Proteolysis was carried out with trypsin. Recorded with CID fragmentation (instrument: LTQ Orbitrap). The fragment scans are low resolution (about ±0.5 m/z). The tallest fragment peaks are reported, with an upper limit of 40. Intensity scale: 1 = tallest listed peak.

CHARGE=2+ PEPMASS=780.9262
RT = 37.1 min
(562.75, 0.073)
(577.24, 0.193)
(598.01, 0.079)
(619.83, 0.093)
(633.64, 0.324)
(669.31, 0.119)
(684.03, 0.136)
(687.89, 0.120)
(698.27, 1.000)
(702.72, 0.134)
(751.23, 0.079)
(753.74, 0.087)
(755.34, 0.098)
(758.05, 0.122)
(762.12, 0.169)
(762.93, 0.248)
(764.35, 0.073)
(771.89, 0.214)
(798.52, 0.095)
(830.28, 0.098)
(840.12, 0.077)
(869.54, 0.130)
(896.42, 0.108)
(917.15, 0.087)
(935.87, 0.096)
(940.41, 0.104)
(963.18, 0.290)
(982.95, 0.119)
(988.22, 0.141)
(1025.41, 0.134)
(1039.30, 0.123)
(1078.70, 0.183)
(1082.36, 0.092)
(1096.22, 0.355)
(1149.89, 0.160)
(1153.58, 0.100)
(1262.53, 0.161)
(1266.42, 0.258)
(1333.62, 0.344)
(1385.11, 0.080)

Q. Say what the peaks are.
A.
698.27: b14++
1096.22: b11
1333.62: y13
633.64: b13++
963.18: y9
1266.42: b13
771.89: prec-H2O++
577.24: b12++
1262.53: y12
1025.41: b10
669.31: b7
896.42: b9
1153.58: b12
598.01: b6

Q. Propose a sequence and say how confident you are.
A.
* VKALADAAREAGLEF 99%

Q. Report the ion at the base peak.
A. The ion b14++ gives the peak at m/z 698.27; it corresponds to the first 14 residues (VKALADAAREAGLE), charge 2+.

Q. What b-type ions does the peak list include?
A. b6, b7, b9, b10, b11, b12, b13 and b14.